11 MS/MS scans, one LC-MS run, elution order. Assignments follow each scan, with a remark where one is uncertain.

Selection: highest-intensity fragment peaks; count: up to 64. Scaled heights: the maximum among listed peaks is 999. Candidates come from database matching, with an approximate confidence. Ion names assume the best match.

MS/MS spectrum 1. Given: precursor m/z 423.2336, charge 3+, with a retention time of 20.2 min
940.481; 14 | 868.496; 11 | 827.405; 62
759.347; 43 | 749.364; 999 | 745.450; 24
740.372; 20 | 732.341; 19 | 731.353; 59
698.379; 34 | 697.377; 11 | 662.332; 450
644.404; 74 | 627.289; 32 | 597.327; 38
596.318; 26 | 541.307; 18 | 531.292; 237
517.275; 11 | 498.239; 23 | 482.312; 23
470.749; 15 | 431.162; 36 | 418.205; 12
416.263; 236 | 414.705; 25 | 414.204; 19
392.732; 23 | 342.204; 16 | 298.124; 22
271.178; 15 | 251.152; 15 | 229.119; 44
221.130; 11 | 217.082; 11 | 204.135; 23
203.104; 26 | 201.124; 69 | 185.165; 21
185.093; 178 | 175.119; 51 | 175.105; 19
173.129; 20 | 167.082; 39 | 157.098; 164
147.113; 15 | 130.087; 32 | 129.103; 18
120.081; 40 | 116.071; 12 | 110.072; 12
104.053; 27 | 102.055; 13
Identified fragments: y1 +R (175.119), y4 +AHD (498.239), y5 +E (627.289), y6 +L (740.372), y7 +S (827.405), y7++ (414.204), y8 +L (940.481), y8++ (470.749), b2 +VE (229.119), a2 (201.124), immonium E (102.055), immonium H (110.072)
Rank 1: VEVLSLEAHDR (confidence 0.90)
Calculated mass: 1266.6568 Da | Matched intensity: 11% | Cleavages seen: 7 of 10 | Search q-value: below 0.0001 | Protein: UspA domain-containing protein (DVU_0742, Q72E37) | Location: 214-224 | Residues the ladder does not order: V1-E2, A8-D10

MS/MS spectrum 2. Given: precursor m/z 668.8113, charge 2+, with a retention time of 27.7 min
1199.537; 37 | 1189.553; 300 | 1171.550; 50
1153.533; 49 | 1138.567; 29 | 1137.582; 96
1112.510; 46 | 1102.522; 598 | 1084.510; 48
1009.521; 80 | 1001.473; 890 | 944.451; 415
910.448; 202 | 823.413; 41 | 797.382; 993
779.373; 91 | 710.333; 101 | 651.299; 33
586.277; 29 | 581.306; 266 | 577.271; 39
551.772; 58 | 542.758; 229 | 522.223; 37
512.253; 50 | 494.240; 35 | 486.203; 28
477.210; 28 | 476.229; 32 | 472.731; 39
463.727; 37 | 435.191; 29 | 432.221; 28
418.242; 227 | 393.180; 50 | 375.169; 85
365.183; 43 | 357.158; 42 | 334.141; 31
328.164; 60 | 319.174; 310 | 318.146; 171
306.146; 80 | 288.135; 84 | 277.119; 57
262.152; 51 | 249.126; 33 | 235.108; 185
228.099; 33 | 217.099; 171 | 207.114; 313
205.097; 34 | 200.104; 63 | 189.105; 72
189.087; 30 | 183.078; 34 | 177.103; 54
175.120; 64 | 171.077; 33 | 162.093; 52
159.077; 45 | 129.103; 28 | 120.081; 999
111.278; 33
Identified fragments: y1 +R (175.120), y2 +S (262.152), y3 +G (319.174), y4 +V (418.242), y5 +Y (581.306), y7 +ES (797.382), y8 +F (944.451), y8++ (472.731), y9 +G (1001.473), y10 +T (1102.522), y11 +S (1189.553), b2 +FS (235.108), b4 +TG (393.180), y7-H2O (779.373), y8-H2O++ (463.727), y10-H2O (1084.510), y10-H2O++ (542.758), y11-H2O (1171.550), y11-H2O++ (586.277), b2-H2O (217.099), b3-H2O (318.146), b4-H2O (375.169), a2 (207.114), a4 (365.183), int TG (159.077), int ST-H2O (171.077), int GF-CO (177.103), int ST (189.087), int GF (205.097), int FE-CO (249.126), int FE (277.119), int TGF-H2O (288.135), int TGF (306.146), int GFE (334.141), int TGFE (435.191), immonium F (120.081)
Rank 1: FSTGFESYVGSR (confidence 0.90)
Calculated mass: 1335.6095 Da | Matched intensity: 83% | Cleavages seen: 10 of 11 | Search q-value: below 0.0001 | Protein: CDC48 cell division cycle protein family member (MMP0176, Q6M0U2) | Location: 103-114 | Residues the ladder does not order: E6-S7
Probably co-isolated: AQQVSIFMGAER/2 at m/z 668.84, with b2 (200.104), b3 (328.164), y4 (432.221), y6 (710.333), y7 (823.413), y8 (910.448), y9 (1009.521), y10 (1137.582)

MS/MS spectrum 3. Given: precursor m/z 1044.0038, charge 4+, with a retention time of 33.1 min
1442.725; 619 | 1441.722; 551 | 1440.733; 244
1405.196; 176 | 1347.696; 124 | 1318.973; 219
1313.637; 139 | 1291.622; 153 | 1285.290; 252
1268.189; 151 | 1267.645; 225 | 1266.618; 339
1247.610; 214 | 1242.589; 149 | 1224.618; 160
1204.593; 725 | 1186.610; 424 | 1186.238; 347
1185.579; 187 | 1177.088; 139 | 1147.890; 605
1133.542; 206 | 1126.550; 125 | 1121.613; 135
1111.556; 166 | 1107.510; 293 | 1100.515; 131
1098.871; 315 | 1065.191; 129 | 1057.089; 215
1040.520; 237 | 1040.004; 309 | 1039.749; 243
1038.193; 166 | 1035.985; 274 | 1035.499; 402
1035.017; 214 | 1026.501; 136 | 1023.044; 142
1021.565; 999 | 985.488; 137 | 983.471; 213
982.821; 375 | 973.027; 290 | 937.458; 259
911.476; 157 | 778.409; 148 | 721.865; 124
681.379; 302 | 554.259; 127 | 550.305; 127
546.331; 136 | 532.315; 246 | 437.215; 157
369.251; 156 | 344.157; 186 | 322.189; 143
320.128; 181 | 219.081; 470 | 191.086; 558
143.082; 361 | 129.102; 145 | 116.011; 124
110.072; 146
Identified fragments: y8 (911.476), y9 +E (1040.520), y10 +A (1111.556), y11 +I (1224.618), y18++ (973.027), y19++ +P (1021.565), y19+++ (681.379), y20++ +A (1057.089), y21++ +E (1121.613), y23++ +YE (1267.645), y28+++ (1065.191), y29+++ +T (1098.871), y30+++ +F (1147.890), y31+++ +L (1185.579), y32+++ +G (1204.593), y35+++ +GGQ (1285.290), b2 +SM (219.081), b3 +T (320.128), b36+++ (1318.973), a2 (191.086), precursor-NH3++++ (1039.749), int TGGQ (344.157), immonium H (110.072), precursor-NH3++++ 13C (1040.004)
Rank 1: SMTGGQGLFTMEFDHYEEAPPPVAEKVIAEHAKERAEA (confidence 0.90)
Calculated mass: 4171.9619 Da | Matched intensity: 46% | Cleavages seen: 17 of 37 | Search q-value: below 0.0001 | Protein: Elongation factor G (DVU_0881, Q72DP8) | Location: 651-688 | Residues the ladder does not order: S1-M2, G4-Q6, M11-H15, Y16-E17, P21-V27, H31-A36, E37-A38

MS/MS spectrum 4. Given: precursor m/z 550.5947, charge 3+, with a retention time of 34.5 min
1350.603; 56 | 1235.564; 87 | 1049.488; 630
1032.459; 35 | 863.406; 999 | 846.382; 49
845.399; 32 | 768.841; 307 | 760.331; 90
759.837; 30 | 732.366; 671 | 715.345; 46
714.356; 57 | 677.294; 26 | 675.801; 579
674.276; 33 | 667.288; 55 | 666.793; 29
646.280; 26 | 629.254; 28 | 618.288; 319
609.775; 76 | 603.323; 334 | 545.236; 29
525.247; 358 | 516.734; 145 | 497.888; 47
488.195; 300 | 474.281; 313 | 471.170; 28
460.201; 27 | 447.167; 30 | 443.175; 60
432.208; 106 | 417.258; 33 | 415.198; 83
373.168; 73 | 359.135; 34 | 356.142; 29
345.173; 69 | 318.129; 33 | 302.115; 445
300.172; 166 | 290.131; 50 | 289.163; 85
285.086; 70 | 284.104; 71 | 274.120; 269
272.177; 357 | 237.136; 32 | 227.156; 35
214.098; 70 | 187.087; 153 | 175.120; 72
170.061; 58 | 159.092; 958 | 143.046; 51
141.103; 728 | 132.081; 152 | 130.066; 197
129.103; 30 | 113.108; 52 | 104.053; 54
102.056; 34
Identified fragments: y1 +R (175.120), y2 +N (289.163), y3 +K (417.258), y4 +G (474.281), y5 +E (603.323), y6 +E (732.366), y7 +M (863.406), y7++ (432.208), y8 +W (1049.488), y8++ (525.247), y9 +W (1235.564), y9++ (618.288), y10 +D (1350.603), y10++ (675.801), y11++ +W (768.841), b2 +IW (300.172), b3 +D (415.198), y6-H2O (714.356), y6-NH3 (715.345), y7-H2O (845.399), y7-NH3 (846.382), y8-NH3 (1032.459), y8-NH3++ (516.734), y9-NH3++ (609.775), y10-H2O++ (666.793), y10-NH3++ (667.288), y11-H2O++ (759.837), y11-NH3++ (760.331), a2 (272.177), int WD-CO (274.120), int WM-CO (290.131), int WD (302.115), int WM (318.129), int WW-CO (345.173), int WW (373.168), int WDW (488.195), int WDWW (674.276), immonium E (102.056), immonium M (104.053), immonium W (159.092)
Rank 1: IWDWWMEEGKNR (confidence 0.99)
Calculated mass: 1648.7456 Da | Matched intensity: 81% | Cleavages seen: 11 of 11 | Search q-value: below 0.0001 | Protein: Sulfite reductase, dissimilatory-type subunit alpha (dsvA, P45574) | Location: 365-376 | Residues the ladder does not order: none

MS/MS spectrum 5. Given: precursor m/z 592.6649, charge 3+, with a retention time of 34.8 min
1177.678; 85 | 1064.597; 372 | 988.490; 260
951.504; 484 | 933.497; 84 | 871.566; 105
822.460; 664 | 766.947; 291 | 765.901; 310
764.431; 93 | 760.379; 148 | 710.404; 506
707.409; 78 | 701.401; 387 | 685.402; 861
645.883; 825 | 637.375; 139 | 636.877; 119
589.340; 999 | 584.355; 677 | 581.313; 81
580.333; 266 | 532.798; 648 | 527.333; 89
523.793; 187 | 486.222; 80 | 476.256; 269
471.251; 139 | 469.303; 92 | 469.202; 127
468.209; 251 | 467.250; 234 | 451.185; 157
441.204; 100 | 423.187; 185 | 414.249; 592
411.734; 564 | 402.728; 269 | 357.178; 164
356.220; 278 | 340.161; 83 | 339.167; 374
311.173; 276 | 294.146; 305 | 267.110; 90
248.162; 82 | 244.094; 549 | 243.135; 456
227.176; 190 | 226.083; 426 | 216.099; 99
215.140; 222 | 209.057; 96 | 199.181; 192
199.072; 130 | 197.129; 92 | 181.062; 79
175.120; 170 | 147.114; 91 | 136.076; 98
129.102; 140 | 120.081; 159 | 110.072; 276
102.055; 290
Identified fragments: y1 +R (175.120), y4 +PAA (414.249), y5 +L (527.333), y6 +G (584.355), y7 +T (685.402), y8 +H (822.460), y8++ (411.734), y9 +E (951.504), y9++ (476.256), y10 +L (1064.597), y10++ (532.798), y11 +I (1177.678), y11++ (589.340), y12++ +I (645.883), y13++ +E (710.404), y14++ +L (766.947), b2 +EN (244.094), b3 +L (357.178), b4 +E (486.222), y8-H2O++ (402.728), y9-H2O (933.497), y9-H2O++ (467.250), y10-H2O++ (523.793), y11-H2O++ (580.333), y12-H2O++ (636.877), y12-NH3++ (637.375), y13-H2O++ (701.401), b2-H2O (226.083), b3-H2O (339.167), b4-H2O (468.209), a1 (102.055), a2 (216.099), int II-CO (199.181), int LE-CO (215.140), int II (227.176), int LE (243.135), int EH (267.110), int LEI (356.220), int LEII (469.303), immonium H (110.072)
Rank 1: ENLEIILEHTGLPAAR (confidence 0.99)
Calculated mass: 1774.9577 Da | Matched intensity: 80% | Cleavages seen: 12 of 15 | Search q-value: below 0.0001 | Protein: ABC transporter, ATP-binding protein (DVU_1627, Q72BK8) | Location: 98-113 | Residues the ladder does not order: E1-N2, P13-A15

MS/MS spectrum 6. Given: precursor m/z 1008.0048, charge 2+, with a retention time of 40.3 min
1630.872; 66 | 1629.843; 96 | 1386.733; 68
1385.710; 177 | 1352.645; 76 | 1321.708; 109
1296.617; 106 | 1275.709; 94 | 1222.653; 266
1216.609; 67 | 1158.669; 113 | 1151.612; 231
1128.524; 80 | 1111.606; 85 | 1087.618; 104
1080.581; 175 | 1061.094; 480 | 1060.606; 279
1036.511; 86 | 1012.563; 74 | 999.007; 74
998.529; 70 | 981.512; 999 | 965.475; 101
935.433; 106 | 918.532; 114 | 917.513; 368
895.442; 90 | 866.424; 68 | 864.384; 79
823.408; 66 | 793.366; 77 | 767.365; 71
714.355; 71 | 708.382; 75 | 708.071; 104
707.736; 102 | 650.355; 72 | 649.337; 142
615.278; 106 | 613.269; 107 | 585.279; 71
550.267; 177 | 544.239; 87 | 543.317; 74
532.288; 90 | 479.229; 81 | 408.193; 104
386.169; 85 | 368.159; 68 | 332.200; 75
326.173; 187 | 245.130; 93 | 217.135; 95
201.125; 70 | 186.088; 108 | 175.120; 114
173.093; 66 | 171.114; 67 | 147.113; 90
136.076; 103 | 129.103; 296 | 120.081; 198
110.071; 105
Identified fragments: y1 +K (147.113), y4 +SYM[Oxidation] (544.239), y5 +A (615.278), y6 +V (714.355), y9 +PGI (981.512), y10 +V (1080.581), y11 +A (1151.612), y12 +A (1222.653), y13 +Y (1385.710), y15 +PF (1629.843), b4 (386.169), b7 +PFY (793.366), b8 +A (864.384), b9 +A (935.433), y1-H2O (129.103), y6-CH4SO (650.355), y9-CH4SO (917.513), y10-NH3++ (532.288), y11-CH4SO (1087.618), b4-H2O (368.159), b6-NH3 (613.269), a2 (173.093), precursor-H2O++ (999.007), int PFY (408.193), int PFYA (479.229), int PFYAA (550.267), int PFYAAV (649.337), immonium F (120.081), immonium Y (136.076)
Rank 1: EAANPFYAAVPGIVASYM[Oxidation]K (confidence 0.99)
Calculated mass: 2013.9870 Da | Matched intensity: 56% | Cleavages seen: 10 of 18 | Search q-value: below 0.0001 | Protein: Pyruvate:ferredoxin oxidoreductase (poR, Q726T1) | Location: 230-248 | Residues the ladder does not order: E1-N4, P5-F6, P11-I13, S16-M18

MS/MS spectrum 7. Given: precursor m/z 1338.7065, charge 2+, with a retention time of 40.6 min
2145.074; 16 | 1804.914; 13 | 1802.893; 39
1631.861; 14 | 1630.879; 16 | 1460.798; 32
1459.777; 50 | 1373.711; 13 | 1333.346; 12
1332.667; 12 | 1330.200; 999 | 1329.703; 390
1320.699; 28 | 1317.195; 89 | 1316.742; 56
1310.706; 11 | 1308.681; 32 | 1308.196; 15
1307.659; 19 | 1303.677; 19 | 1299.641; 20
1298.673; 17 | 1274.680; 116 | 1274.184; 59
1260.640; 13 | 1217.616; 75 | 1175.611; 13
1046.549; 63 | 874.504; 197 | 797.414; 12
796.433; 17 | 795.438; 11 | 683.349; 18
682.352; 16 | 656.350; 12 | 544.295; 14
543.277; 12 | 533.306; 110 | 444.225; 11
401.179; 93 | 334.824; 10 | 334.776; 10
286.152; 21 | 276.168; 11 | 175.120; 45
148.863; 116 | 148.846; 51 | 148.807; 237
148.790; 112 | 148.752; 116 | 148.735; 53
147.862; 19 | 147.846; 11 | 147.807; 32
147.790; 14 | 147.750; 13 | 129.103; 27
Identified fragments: y1 +R (175.120), y2 +T (276.168), y5 +GTV (533.306), y8 +VLE (874.504), y10 +GD (1046.549), y11 +E (1175.611), y12 +K (1303.677), y14 +GV (1459.777), y24++ (1274.184), b2 +ER (286.152), b3 +D (401.179), b11 (1217.616), b13 +GV (1373.711), b17 (1802.893), precursor-H2O++ (1329.703), precursor-NH3++ (1330.200), y24++ 13C (1274.680)
Rank 1: ERDAALATFLEGVKEGDVLEGTVTR (confidence 0.90)
Calculated mass: 2675.3766 Da | Matched intensity: 63% | Cleavages seen: 11 of 24 | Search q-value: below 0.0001 | Protein: Ribosomal protein S1, putative (DVU_1469, Q72C15) | Location: 187-211 | Residues the ladder does not order: A4-E11, G12-V13, G16-D17, V18-E20, G21-V23

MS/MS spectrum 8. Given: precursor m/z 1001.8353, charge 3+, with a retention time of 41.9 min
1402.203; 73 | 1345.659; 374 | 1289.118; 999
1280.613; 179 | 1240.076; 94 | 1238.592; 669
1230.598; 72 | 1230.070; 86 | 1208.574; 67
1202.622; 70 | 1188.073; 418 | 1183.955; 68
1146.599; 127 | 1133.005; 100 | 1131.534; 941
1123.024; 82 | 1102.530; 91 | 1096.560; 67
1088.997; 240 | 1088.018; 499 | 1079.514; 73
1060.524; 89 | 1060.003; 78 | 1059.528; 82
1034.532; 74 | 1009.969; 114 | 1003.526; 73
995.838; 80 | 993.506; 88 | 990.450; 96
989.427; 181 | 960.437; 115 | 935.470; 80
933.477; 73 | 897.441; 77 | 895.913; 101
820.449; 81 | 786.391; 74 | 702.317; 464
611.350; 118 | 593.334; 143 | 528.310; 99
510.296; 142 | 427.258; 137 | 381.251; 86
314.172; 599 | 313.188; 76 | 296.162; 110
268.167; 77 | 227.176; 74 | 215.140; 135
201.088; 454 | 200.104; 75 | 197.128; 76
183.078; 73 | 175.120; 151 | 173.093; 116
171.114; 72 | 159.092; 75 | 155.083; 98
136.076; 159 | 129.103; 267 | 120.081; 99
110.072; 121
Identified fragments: y1 +R (175.120), y5 (702.317), y8 +TAD (989.427), y9 +I (1102.530), y15++ (895.913), y16++ +E (960.437), y17++ +V (1009.969), y19++ +GV (1088.018), y20++ +S (1131.534), y21++ +L (1188.073), y22++ +T (1238.592), y23++ +T (1289.118), y24++ +L (1345.659), y24+++ (897.441), y25++ +L (1402.203), b2 +EA (201.088), b3 +L (314.172), b4 +L (427.258), b5 +T (528.310), y19-NH3++ (1079.514), y20-NH3++ (1123.024), y22-NH3++ (1230.070), y23-NH3++ (1280.613), b2-H2O (183.078), b3-H2O (296.162), b5-H2O (510.296), b6-H2O (611.350), a2 (173.093), precursor-H2O+++ (995.838), int LT-H2O (197.128), int LT (215.140), int LL (227.176), immonium H (110.072), immonium W (159.092)
Rank 1: EALLTTLSGVVEREQGSMITADHWGM[Oxidation]R (confidence 0.99)
Calculated mass: 3002.4590 Da | Matched intensity: 73% | Cleavages seen: 14 of 26 | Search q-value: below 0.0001 | Protein: Small ribosomal subunit protein bS6 (rpsF, Q72DH3) | Location: 20-46 | Residues the ladder does not order: E1-A2, G9-V10, R13-M18, T20-D22, H23-M26

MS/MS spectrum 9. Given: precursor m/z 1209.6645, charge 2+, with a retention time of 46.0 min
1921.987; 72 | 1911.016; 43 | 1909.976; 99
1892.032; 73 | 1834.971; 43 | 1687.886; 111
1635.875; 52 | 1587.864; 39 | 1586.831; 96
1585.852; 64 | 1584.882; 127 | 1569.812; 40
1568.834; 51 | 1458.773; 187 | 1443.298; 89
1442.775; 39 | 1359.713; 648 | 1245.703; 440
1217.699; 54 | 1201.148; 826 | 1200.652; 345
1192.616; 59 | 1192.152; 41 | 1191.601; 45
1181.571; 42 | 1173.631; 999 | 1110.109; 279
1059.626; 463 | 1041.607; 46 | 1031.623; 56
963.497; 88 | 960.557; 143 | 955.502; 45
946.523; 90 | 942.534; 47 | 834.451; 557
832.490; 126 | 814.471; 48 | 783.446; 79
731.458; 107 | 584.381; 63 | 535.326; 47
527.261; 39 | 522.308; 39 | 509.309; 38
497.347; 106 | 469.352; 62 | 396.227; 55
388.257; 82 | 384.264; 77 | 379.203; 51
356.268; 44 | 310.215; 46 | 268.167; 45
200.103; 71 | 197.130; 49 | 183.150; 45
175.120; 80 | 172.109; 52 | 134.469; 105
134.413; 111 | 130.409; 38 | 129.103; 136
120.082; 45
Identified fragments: y1 +R (175.120), y4 +FLS (522.308), y7 +PSQ (834.451), y8 +E (963.497), y10 +PL (1173.631), y11 +W (1359.713), y12 +V (1458.773), y13 +Q (1586.831), y14 +T (1687.886), y15 +F (1834.971), y16 +S (1921.987), b4 (384.264), b5 +L (497.347), b6 +S (584.381), b7 +F (731.458), b8 +T (832.490), b9 +Q (960.557), b10 +V (1059.626), b11 +W (1245.703), b14 +PLE (1584.882), y13-H2O (1568.834), y13-NH3 (1569.812), b3-NH3 (268.167), b9-H2O (942.534), b10-H2O (1041.607), a4 (356.268), a5 (469.352), a10 (1031.623), precursor-H2O++ (1200.652), precursor-NH3++ (1201.148), immonium F (120.082)
Rank 1: KVGVLSFTQVWPLEPSQFLSR (confidence 0.99)
Calculated mass: 2417.3107 Da | Matched intensity: 73% | Cleavages seen: 12 of 20 | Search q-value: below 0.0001 | Protein: Pyruvate ferredoxin oxidoreductase, alpha subunit (porA, Q72BR5) | Location: 490-510 | Residues the ladder does not order: K1-V4, P12-L13, P15-Q17, F18-S20

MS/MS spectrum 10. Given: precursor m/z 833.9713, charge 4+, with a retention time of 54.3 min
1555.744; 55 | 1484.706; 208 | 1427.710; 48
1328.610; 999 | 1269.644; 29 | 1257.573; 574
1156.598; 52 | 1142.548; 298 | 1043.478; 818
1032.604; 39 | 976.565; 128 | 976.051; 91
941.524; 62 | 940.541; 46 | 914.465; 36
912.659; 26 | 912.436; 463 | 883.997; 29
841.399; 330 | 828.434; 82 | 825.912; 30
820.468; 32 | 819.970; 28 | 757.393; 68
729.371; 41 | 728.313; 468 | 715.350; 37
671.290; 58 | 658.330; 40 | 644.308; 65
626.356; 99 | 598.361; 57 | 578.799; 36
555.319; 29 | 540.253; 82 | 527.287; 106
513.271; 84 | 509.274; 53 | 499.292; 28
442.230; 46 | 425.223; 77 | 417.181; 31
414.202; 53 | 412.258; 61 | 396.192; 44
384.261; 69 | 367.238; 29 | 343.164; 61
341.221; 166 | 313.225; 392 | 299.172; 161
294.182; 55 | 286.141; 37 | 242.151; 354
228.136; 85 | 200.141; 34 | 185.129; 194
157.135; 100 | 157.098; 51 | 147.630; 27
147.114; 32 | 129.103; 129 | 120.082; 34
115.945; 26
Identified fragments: y15++ (819.970), y16++ +Q (883.997), y17++ +I (940.541), y18++ +A (976.051), y19++ +I (1032.604), b8 (914.465), b10 +LE (1156.598), b10++ (578.799), y15++ 13C (820.468)
Rank 1: TREGLDELLELIAIQAEILELKANPDKAAR (confidence 0.60)
Probably co-isolated: IAGVADVMALGMDMFK/2 at m/z 834.92, with y1 (147.114), b2 (185.129), b3 (242.151), y2 (294.182), b4 (341.221), b5 (412.258), y3 (425.223), b6 (527.287), y4 (540.253), b7 (626.356), y5 (671.290), y6 (728.313), b8 (757.393), b9 (828.434), y7 (841.399), y8 (912.436), b10 (941.524), y9 (1043.478), y10 (1142.548), y11 (1257.573), y12 (1328.610), y14 (1484.706), y15 (1555.744)

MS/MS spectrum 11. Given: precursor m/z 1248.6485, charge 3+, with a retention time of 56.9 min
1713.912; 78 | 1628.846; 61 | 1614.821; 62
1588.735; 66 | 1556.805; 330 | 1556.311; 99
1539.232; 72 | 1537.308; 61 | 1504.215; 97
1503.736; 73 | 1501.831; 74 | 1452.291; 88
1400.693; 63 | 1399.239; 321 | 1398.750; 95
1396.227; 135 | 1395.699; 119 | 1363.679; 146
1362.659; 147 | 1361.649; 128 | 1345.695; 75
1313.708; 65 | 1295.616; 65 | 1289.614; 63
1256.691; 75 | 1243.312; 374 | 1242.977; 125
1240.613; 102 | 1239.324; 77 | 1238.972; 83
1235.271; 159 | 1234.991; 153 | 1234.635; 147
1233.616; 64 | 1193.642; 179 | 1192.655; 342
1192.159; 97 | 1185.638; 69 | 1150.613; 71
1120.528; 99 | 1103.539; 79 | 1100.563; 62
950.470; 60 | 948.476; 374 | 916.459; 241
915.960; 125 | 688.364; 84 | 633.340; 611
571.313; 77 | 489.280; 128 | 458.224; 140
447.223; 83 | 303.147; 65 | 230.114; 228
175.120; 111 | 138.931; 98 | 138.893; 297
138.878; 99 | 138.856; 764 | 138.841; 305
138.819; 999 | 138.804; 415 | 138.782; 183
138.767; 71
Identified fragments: y1 +R (175.120), y5 (489.280), y10 (948.476), y12 +GD (1120.528), y13 +L (1233.616), y25++ (1192.159), y32++ (1556.311), b5 (633.340), b12 (1361.649), b16++ (915.960), b27++ (1398.750), b2-NH3 (303.147), b8-NH3 (916.459), precursor-NH3+++ (1242.977), precursor-NH3+++ 13C (1243.312), b12 13C (1362.659), y32++ 13C (1556.805)
Rank 1: YRVVDATQSPEDVVRDVVGIVAAALGDVSSGEAVSGR (confidence 0.60)
Probably co-isolated: TQIDIVASESLSGTVYFEMGDTIWGKDDGALGADGK/3 at m/z 1249.60, with b2 (230.114), y5 (447.223), b4 (458.224), b5 (571.313), y8 (688.364), y12 (1103.539), y13 (1289.614)

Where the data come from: Species in the dataset: Nitratidesulfovibrio vulgaris str. Hildenborough and Methanococcus maripaludis S2. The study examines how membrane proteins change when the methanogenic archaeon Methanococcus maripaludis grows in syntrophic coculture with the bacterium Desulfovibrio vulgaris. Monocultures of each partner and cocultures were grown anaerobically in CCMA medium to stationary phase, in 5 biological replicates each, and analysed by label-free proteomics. Conditions of this sample: material: whole cells; medium: CCMA medium, anaerobic, 37 °C; time: stationary phase. Enzyme used for proteolysis: trypsin. Run on Orbitrap Exploris 480, fragmented with HCD.